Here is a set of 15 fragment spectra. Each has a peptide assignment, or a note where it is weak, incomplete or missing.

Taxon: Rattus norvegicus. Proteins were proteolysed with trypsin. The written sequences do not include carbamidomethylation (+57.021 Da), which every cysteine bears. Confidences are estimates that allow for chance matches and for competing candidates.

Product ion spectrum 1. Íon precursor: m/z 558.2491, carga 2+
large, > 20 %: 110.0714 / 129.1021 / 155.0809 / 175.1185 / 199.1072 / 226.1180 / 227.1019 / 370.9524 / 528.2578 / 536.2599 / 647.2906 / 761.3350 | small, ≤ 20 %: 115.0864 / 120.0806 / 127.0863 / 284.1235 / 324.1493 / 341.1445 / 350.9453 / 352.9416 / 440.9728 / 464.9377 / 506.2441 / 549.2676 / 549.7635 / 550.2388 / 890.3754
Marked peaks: 175.1185 -> y1 +R | 550.2388 -> y5 | 647.2906 -> y6 +P | 324.1493 -> y6²⁺ | 761.3350 -> y7 +N | 890.3754 -> y8 +E | 226.1180 -> b3 +AGP | 284.1235 -> int GPE | 341.1445 -> int PEN
Ranking: {"AGPENPGSACR": 0.95}
Explained intensity: 38%
Backbone bonds with an ion: 5 of 10
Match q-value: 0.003

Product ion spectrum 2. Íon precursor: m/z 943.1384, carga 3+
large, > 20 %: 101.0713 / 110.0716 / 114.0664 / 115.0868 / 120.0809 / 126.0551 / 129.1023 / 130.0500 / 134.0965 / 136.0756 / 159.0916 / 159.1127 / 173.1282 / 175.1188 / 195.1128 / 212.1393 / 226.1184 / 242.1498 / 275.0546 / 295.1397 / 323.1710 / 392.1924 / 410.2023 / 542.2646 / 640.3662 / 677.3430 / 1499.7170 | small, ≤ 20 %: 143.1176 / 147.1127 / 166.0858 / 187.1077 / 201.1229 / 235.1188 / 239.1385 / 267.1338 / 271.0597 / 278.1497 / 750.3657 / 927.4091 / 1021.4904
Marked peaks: none made
Ranking: no peptide assigned

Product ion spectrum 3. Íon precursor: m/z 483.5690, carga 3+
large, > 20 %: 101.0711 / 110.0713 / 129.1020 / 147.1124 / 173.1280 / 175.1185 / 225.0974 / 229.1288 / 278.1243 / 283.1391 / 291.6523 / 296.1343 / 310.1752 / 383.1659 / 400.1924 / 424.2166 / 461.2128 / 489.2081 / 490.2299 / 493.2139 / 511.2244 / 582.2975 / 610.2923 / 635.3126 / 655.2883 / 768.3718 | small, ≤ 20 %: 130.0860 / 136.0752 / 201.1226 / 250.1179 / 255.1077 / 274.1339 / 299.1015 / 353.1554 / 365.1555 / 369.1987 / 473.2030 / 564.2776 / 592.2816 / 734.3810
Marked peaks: none made
Ranking: none found

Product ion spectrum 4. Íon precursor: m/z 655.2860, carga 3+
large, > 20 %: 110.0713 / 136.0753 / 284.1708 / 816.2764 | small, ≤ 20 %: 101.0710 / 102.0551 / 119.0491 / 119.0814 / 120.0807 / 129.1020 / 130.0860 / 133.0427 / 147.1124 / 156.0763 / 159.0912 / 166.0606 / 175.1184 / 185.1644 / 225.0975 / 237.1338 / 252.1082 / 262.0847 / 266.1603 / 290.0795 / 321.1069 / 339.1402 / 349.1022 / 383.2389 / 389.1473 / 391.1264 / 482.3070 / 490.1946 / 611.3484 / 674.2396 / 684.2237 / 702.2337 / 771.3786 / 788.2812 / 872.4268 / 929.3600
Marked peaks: none made
Ranking: unidentified

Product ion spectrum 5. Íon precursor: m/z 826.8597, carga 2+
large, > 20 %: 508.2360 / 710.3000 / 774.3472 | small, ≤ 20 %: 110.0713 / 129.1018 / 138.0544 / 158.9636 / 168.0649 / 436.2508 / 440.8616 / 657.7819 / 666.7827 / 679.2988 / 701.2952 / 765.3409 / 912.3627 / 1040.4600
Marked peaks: none made
Ranking: unidentified

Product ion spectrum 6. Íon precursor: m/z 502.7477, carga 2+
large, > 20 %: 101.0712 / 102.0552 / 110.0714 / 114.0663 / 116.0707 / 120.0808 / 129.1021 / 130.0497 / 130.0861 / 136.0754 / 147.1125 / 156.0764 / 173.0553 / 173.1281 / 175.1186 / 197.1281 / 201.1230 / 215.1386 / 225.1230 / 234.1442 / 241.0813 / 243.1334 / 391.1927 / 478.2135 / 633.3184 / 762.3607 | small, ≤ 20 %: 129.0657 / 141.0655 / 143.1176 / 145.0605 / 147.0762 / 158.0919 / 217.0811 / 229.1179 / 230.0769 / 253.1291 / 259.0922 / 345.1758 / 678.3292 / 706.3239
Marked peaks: 175.1186 -> y1 +R | 391.1927 -> y3 +SE | 633.3184 -> y5 +EI | 762.3607 -> y6 +E | 243.1334 -> b2 +EL | 158.0919 -> y1-NH3 | 225.1230 -> b2-H2O | 102.0552 -> a1 | 215.1386 -> a2
Ranking: {"ELEEISER": 0.40, "ELEELSER": 0.20}

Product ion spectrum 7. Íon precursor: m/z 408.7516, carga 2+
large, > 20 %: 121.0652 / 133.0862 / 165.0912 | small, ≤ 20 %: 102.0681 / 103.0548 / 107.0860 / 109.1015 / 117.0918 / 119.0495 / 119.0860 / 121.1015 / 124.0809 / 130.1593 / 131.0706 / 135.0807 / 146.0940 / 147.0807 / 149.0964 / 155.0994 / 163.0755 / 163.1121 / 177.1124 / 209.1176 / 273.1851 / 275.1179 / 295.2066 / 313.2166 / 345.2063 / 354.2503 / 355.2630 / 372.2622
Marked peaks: none made
Ranking: not identified

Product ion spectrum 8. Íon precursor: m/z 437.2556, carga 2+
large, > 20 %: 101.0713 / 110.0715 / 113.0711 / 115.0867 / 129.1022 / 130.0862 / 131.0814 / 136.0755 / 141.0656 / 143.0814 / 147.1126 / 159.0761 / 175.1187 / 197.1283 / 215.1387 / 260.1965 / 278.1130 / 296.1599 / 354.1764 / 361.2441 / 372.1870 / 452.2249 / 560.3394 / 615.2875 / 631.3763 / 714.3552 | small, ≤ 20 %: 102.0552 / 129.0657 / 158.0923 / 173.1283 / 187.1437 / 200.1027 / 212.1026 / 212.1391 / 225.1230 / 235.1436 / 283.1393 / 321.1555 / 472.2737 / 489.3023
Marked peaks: 147.1126 -> y1 +K | 260.1965 -> y2 +I | 361.2441 -> y3 +T | 489.3023 -> y4 +Q | 560.3394 -> y5 +A | 631.3763 -> y6 +A | 129.1022 -> y1-H2O | 130.0862 -> y1-NH3 | 472.2737 -> y4-NH3 | 225.1230 -> b2-H2O | 296.1599 -> b3-H2O | 102.0552 -> a1 | 215.1387 -> a2 | 372.1870 -> int AAQT | 101.0713 -> imm Q
Ranking: {"ELAAQTIK": 0.98}
Explained intensity: 39%
Backbone bonds with an ion: 6 of 7
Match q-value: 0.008

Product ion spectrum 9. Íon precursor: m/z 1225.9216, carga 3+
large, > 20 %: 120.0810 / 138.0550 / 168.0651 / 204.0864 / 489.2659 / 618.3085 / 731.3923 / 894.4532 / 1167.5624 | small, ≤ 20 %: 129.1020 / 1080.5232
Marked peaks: 489.2659 -> y4 | 618.3085 -> y5 +E | 731.3923 -> y6 +L | 894.4532 -> y7 +Y | 1080.5232 -> y8 +W | 1167.5624 -> y9 +S | 129.1020 -> y1-H2O | 120.0810 -> imm F
Ranking: {"EKEENIDQEFVLMFSVVDENLSWYLEDNIK": 0.60}

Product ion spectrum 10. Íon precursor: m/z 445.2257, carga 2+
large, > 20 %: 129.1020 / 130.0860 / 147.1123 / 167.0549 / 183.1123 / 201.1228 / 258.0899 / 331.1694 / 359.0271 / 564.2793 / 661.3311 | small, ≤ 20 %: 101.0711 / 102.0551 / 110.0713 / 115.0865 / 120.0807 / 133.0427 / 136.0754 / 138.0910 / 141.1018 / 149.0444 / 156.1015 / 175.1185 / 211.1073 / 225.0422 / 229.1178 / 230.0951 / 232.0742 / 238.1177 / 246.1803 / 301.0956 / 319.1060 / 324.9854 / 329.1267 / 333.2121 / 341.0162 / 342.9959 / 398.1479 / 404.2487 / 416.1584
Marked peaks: 147.1123 -> y1 +K | 246.1803 -> y2 +V | 333.2121 -> y3 +S | 404.2487 -> y4 +A | 564.2793 -> y5 +C | 661.3311 -> y6 +P | 331.1694 -> y6²⁺ | 229.1178 -> b2 +EV | 129.1020 -> y1-H2O | 130.0860 -> y1-NH3 | 211.1073 -> b2-H2O | 102.0551 -> a1 | 201.1228 -> a2 | 301.0956 -> int CAS-H2O | 319.1060 -> int CAS | 329.1267 -> int PCA | 416.1584 -> int PCAS | 133.0427 -> imm C(cam)
Ranking: {"EVPCASVK": 0.98}
Explained intensity: 49%
Backbone bonds with an ion: 6 of 7
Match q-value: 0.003

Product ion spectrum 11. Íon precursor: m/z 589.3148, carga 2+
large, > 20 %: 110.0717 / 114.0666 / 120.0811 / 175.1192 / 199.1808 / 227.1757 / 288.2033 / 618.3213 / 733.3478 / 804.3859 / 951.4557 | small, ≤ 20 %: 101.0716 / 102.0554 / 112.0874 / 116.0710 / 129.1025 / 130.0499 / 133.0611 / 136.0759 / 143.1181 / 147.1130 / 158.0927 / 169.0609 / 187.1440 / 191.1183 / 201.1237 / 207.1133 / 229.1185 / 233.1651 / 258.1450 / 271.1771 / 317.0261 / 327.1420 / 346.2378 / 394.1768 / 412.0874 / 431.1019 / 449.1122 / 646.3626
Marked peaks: none made
Ranking: no reliable match

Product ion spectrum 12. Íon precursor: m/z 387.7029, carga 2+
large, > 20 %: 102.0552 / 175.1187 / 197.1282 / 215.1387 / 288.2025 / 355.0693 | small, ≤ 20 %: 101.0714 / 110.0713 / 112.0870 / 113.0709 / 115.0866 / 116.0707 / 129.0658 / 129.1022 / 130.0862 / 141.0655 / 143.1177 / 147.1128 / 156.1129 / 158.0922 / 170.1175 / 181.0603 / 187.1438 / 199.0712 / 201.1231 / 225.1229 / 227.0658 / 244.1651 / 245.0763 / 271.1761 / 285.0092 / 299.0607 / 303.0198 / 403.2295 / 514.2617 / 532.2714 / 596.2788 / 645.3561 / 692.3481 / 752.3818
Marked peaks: none made
Ranking: unknown

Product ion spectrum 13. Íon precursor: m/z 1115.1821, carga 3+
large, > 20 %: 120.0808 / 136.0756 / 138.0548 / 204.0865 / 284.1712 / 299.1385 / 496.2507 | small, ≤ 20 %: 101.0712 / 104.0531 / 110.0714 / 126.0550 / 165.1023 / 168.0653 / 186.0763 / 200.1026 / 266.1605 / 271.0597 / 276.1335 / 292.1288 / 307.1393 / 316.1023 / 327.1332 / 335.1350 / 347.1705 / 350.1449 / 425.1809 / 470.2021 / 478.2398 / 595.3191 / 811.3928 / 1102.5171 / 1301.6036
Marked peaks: 284.1712 -> y2 +HK | 200.1026 -> y3²⁺ +D | 496.2507 -> y4 +P | 595.3191 -> y5 +V | 811.3928 -> y7 +TD | 1102.5171 -> y9 +YQ | 1301.6036 -> y11 +AQ | 327.1332 -> b2 +YY | 266.1605 -> y2-H2O | 478.2398 -> y4-H2O | 299.1385 -> a2 | 276.1335 -> int FQ | 292.1288 -> int QY | 335.1350 -> int YGGG | 347.1705 -> int FQA | 350.1449 -> int PDH | 101.0712 -> imm Q | 104.0531 -> imm M | 110.0714 -> imm H | 120.0808 -> imm F | 136.0756 -> imm Y
Ranking: {"YYGGGYGSTQATFMVFQALAQYQTDVPDHK": 0.90}
Explained intensity: 76%
Backbone bonds with an ion: 8 of 29
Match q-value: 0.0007

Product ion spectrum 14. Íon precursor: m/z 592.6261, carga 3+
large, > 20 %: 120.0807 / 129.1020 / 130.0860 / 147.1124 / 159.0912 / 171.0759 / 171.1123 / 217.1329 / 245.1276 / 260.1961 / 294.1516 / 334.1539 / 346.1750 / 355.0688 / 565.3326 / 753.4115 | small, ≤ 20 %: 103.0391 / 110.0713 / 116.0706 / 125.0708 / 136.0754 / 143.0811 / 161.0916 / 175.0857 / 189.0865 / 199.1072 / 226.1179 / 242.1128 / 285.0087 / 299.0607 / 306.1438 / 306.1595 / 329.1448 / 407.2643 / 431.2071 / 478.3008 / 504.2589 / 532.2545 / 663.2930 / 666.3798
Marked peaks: 147.1124 -> y1 +K | 260.1961 -> y2 +L | 407.2643 -> y3 +F | 478.3008 -> y4 +A | 565.3326 -> y5 +S | 666.3798 -> y6 +T | 753.4115 -> y7 +S | 199.1072 -> b2 +TP | 346.1750 -> b3 +F | 532.2545 -> b4 +W | 663.2930 -> b5 +M | 129.1020 -> y1-H2O | 130.0860 -> y1-NH3 | 171.1123 -> a2 | 504.2589 -> a4 | 161.0916 -> int ST-CO | 171.0759 -> int ST-H2O | 189.0865 -> int ST | 217.1329 -> int PF-CO | 245.1276 -> int PF | 306.1438 -> int SAF | 306.1595 -> int FW-CO | 334.1539 -> int FW | 431.2071 -> int PFW | 120.0807 -> imm F | 159.0912 -> imm W
Ranking: {"TPFWMASTTSTSAFLK": 0.99}
Explained intensity: 77%
Backbone bonds with an ion: 11 of 15
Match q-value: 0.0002

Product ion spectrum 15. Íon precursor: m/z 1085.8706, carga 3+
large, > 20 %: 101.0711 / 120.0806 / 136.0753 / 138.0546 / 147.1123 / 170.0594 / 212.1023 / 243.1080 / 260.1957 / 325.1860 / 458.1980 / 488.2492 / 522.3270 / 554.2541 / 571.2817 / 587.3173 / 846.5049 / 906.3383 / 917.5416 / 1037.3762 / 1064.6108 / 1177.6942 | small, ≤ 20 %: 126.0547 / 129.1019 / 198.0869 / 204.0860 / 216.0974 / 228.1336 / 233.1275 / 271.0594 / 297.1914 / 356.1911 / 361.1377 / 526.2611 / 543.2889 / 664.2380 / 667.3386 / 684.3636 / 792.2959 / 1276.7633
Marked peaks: 147.1123 -> y1 +K | 260.1957 -> y2 +L | 522.3270 -> y4 +YV | 846.5049 -> y7 +PNI | 917.5416 -> y8 +A | 1064.6108 -> y9 +F | 1177.6942 -> y10 +L | 1276.7633 -> y11 +V | 216.0974 -> b2 +NT | 458.1980 -> b4 +QN | 571.2817 -> b5 +L | 684.3636 -> b6 +I | 129.1019 -> y1-H2O | 198.0869 -> b2-H2O | 554.2541 -> b5-NH3 | 667.3386 -> b6-NH3 | 543.2889 -> a5 | 212.1023 -> int PN | 228.1336 -> int NL | 243.1080 -> int QN | 325.1860 -> int PNI | 356.1911 -> int QNL | 488.2492 -> int PNIY | 587.3173 -> int PNIYV | 664.2380 -> int PYGCGE | 101.0711 -> imm Q | 120.0806 -> imm F | 136.0753 -> imm Y
Ranking: {"NTQNLIQMPYGCGEQNMVLFAPNIYVLK": 0.90}
Explained intensity: 79%
Backbone bonds with an ion: 12 of 27
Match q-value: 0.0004